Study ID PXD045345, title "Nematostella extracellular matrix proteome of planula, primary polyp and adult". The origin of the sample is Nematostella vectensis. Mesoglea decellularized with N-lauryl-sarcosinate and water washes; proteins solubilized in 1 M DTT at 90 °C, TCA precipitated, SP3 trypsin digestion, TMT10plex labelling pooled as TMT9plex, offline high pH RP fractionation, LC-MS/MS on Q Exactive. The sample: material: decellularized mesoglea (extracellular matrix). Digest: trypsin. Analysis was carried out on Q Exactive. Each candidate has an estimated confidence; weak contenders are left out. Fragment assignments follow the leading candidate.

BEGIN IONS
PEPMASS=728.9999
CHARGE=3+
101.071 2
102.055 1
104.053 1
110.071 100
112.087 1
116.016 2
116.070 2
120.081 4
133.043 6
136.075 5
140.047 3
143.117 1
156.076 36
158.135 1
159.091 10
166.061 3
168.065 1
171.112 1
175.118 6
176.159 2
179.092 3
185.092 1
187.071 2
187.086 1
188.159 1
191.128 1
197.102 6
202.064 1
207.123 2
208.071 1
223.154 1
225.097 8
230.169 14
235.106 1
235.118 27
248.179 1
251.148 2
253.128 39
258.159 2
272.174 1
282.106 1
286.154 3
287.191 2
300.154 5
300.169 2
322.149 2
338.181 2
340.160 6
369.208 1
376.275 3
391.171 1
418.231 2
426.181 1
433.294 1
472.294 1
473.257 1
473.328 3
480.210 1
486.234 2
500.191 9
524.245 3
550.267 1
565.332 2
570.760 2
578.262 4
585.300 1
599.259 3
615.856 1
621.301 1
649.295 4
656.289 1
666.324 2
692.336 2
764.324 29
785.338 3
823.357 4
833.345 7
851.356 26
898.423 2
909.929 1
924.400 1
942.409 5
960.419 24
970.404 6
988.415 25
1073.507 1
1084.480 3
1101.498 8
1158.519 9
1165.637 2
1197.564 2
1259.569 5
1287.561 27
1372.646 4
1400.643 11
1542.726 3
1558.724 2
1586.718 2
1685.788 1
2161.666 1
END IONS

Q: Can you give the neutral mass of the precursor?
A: Taking the proton mass 1.00728 off the m/z and then multiplying by 3 gives 2183.978 Da.

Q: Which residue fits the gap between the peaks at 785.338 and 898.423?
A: Gap of 113.085 observed, consistent with residue mass 113.084 for leucine or isoleucine (L/I).

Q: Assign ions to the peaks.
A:
- 102.055: immonium E
- 104.053: immonium M
- 110.071: immonium H
- 133.043: immonium C(cam)
- 143.117: int(LG-CO)
- 156.076: y1
- 159.091: immonium W
- 171.112: int(LG)
- 185.092: int(SP)
- 187.071: int(AD)
- 197.102: int(SH-CO)
- 223.154: int(HL-CO)
- 225.097: int(SH)
- 230.169: tag ion
- 235.118: y2-H2O
- 251.148: int(HL)
- 253.128: y2
- 258.159: int(WV-CO)
- 272.174: int(IW-CO)
- 286.154: int(WV)
- 287.191: b1
- 300.154: int(LGE)
- 300.169: int(IW)
- 322.149: y3-H2O
- 338.181: int(SHL)
- 340.160: y3
- 418.231: b2
- 486.234: int(GEIW)
- 500.191: y4
- 550.267: a3
- 570.760: b9-H2O++
- 578.262: b3
- 599.259: y5
- 621.301: a4
- 649.295: b4
- 764.324: b5
- 785.338: y6
- 823.357: a6
- 833.345: b6-H2O
- 851.356: b6
- 898.423: y7
- 960.419: a7
- 970.404: b7-H2O
- 988.415: b7
- 1073.507: a8
- 1084.480: y9
- 1101.498: b8
- 1158.519: b9
- 1197.564: y10
- 1259.569: a10
- 1287.561: b10
- 1372.646: a11
- 1400.643: b11
- 1558.724: a12
- 1586.718: b12
- 1685.788: b13

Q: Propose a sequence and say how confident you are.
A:
- [TMT6plex]-GMC[Carbamidomethyl]ADSHLGEIWVC[Carbamidomethyl]SPH | secure

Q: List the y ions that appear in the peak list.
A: y1, y2, y3, y4, y5, y6, y7, y9 and y10.

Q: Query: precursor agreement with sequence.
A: The calculated value is m/z 728.9991, and the resulting error is +1.1 ppm.

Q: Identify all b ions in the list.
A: b1, b2, b3, b4, b5, b6, b7, b8, b9, b10, b11, b12 and b13.